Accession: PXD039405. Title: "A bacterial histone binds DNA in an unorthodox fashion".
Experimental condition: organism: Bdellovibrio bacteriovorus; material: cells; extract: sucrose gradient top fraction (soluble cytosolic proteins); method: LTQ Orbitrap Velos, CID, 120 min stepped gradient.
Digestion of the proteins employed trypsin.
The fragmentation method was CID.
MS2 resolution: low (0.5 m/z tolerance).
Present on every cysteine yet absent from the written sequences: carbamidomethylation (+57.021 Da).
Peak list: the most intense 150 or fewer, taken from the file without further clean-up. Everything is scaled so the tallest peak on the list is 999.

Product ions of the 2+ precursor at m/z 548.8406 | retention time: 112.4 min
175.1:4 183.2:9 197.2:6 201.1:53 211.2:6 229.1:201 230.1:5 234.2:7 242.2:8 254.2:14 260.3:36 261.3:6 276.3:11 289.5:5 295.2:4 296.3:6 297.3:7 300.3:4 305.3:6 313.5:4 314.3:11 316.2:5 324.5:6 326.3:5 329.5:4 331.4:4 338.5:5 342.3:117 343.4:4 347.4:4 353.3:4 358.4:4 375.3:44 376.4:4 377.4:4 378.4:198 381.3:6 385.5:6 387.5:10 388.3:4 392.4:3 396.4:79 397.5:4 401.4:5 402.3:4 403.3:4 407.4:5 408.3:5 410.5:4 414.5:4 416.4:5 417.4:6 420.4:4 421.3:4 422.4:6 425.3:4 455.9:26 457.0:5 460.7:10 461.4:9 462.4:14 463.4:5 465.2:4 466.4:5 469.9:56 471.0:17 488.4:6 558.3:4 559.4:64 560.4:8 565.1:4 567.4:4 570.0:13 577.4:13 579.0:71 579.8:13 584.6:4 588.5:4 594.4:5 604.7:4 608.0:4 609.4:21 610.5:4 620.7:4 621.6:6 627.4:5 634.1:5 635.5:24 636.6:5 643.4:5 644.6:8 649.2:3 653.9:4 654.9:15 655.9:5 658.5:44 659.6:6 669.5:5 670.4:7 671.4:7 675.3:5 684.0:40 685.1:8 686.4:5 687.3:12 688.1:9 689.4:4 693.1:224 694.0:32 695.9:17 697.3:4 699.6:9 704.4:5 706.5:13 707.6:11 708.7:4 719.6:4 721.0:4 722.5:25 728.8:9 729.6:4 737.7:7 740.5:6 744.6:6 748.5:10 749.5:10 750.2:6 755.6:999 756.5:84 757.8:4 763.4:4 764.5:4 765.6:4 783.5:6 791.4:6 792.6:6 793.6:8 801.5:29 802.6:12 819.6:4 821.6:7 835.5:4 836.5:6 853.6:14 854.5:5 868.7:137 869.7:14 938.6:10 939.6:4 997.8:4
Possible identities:
1. VELPVALVTR (about even)
2. VEIPVALVTR (about even)
Mass alone cannot separate the I and L versions.
Observed mass: 1095.667 Da
Assigned peaks (best match): a2 at 201.1 | b2 at 229.1 | b3 at 342.3 | y3 at 375.3 | y3 M+1 at 376.4 | y7++ at 378.4 | y5 at 559.4 | y5 M+1 at 560.4 | b6 at 609.4 | b6 M+1 at 610.5 | y6 at 658.5 | y6 M+1 at 659.6 | b7 at 722.5 | y7 at 755.6 | y7 M+1 at 756.5 | y8 at 868.7 | y8 M+1 at 869.7